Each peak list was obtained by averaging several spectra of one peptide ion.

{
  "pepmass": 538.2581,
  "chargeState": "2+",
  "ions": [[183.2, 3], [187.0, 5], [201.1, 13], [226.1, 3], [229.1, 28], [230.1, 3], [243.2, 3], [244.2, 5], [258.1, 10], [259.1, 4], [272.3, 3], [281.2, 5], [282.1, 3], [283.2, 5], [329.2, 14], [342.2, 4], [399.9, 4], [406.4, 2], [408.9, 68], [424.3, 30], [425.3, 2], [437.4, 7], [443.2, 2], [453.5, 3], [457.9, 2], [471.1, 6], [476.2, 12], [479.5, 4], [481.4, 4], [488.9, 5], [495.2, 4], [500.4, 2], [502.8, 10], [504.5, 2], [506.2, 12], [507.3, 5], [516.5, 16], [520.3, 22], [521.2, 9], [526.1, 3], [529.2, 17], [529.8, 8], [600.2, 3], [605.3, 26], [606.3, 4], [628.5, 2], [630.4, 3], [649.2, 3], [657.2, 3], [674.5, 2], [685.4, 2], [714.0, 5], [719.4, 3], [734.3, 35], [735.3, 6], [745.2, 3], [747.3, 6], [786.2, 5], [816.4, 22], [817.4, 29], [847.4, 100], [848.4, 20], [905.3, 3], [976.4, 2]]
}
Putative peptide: VELEEM(ox)GPR
Estimated confidence: secure, 99%
Modifications: oxidation on M6
Chemical formula: C44H74N12O17S
Calculated mass: 1074.5016 Da
Bond coverage: 7 of 8
Species: Schizosaccharomyces pombe
Residues whose order the peaks leave open: P8-R9
Peak assignments: {"201.1": "a(2)", "229.1": "b(2)", "272.3": "y(2)", "329.2": "y(3)", "342.2": "b(3)", "424.3": "y(7)++", "443.2": "a(4)", "476.2": "y(4)", "529.2": "precursor-H2O++", "600.2": "b(5)", "605.3": "y(5)", "606.3": "y(5) iso1", "734.3": "y(6)", "735.3": "y(6) iso1", "747.3": "b(6)", "847.4": "y(7)", "848.4": "y(7) iso1", "976.4": "y(8)"}

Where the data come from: This one is from Schizosaccharomyces pombe. Fragmentation | CID. Fragments were measured at unit resolution, so match them within 0.5 m/z.